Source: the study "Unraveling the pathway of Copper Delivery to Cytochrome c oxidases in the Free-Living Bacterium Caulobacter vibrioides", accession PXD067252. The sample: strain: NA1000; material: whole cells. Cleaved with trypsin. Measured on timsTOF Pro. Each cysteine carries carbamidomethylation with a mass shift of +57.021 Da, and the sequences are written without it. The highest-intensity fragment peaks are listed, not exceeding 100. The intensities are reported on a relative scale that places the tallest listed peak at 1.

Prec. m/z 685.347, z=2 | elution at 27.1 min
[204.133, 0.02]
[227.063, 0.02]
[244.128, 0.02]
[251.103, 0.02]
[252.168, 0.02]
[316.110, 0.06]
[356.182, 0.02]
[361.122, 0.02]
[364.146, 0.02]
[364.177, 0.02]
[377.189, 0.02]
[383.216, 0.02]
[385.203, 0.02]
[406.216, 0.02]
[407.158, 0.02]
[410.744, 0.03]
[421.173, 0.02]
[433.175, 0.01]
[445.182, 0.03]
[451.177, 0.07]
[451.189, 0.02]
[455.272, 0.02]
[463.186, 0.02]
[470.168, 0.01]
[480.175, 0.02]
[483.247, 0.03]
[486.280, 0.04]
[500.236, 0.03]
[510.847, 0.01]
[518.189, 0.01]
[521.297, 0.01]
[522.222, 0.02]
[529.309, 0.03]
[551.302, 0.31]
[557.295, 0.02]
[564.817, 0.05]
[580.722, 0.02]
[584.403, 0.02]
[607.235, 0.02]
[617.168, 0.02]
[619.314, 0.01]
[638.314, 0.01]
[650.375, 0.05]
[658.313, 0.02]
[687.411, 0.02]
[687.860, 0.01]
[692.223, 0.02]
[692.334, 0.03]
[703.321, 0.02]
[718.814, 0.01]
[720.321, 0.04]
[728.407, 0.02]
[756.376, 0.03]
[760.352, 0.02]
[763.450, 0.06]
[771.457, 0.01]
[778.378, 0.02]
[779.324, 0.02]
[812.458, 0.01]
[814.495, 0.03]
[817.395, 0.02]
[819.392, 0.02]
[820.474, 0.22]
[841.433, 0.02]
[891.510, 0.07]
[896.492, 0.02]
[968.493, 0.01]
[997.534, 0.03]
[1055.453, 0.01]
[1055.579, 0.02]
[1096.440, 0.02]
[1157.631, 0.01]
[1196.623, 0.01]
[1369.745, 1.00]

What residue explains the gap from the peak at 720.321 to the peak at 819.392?
With a residue mass of 99.068, valine (V) matches the gap of 99.071.

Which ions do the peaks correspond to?
316.110 [b3], 383.216 [y3], 407.158 [internal DYAG], 410.744 [y8^2], 551.302 [y5], 607.235 [b6], 650.375 [y6], 720.321 [b7], 763.450 [y7], 819.392 [b8], 820.474 [y8], 891.510 [y9]

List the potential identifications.
1. AEDYAGLVPAHAR [secure]